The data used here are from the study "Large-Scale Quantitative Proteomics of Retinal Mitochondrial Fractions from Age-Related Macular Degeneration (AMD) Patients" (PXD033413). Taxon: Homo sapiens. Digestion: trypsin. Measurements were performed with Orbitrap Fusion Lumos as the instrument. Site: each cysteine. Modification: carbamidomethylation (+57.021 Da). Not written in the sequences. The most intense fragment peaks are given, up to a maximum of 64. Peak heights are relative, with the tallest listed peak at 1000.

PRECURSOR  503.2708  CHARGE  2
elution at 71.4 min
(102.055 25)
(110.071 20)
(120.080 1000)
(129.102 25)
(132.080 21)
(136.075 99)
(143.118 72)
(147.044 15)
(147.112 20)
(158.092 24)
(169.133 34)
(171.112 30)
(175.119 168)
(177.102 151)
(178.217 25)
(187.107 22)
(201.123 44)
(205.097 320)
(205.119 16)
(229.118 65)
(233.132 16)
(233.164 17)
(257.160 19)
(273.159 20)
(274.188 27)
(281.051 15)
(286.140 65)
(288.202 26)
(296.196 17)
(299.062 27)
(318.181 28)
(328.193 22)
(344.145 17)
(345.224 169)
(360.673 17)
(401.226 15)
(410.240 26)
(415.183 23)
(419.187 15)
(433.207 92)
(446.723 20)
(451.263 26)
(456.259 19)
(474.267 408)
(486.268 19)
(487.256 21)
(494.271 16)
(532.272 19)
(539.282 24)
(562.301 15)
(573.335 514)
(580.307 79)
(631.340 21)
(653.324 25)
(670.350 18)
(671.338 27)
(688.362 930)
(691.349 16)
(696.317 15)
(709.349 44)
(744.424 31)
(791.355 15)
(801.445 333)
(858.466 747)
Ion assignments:
175.119: y1
274.188: y2
345.224: y3
474.267: y4
573.335: y5
688.362: y6
801.445: y7
401.226: y7++
858.466: y8
205.097: b2
318.181: b3
433.207: b4
532.272: b5
158.092: y1-NH3
257.160: y2-NH3
328.193: y3-NH3
456.259: y4-H2O
670.350: y6-H2O
671.338: y6-NH3
177.102: a2
494.271: precursor-H2O++
143.118: internal GL-CO
171.112: internal GL
201.123: internal LD-CO
229.118: internal LD
286.140: internal GLD
344.145: internal DVE
415.183: internal DVEA
102.055: imm(E)
120.080: imm(F)
First choice: FGLDVEAVR
Confidence: 99%
Mods: none
Elemental formula: C45H72N12O14
Error: -2.0 ppm
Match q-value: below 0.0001
Source protein: Spermatogenesis-associated protein 20 (SPATA20, Q8TB22)
Taxon: Homo sapiens
Neutral mass: 1004.527 Da
Residues whose order the peaks leave open: none